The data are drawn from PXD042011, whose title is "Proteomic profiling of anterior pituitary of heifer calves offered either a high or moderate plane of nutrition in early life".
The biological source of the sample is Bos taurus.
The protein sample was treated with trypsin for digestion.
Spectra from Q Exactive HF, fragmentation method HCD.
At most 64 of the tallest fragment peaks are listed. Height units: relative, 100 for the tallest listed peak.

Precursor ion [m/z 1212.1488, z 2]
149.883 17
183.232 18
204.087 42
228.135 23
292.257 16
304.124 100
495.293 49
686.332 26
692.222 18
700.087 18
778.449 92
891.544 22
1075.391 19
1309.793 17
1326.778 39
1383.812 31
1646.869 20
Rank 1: NLSPTPAGSSQGPPLQIPVSPGPPK (confidence 0.90)
Modified residues: none; Formula: C108H175N29O34; Theoretical neutral mass: 2422.2856 Da; Precursor error: -1.1 ppm; Bond coverage: 6 of 24; Protein: Endoplasmic reticulum junction formation protein lunapark (LNPK, F6RBJ1); Species: Bos taurus; Order not fixed by the main ion series: N1-L2, S3-Q11, P13-Q16, P18-S20, P21-K25
Explained peaks: 778.449 y8 | 495.293 y5 | 1326.778 y13 | 1383.812 y14 | 228.135 b2 | 891.544 y9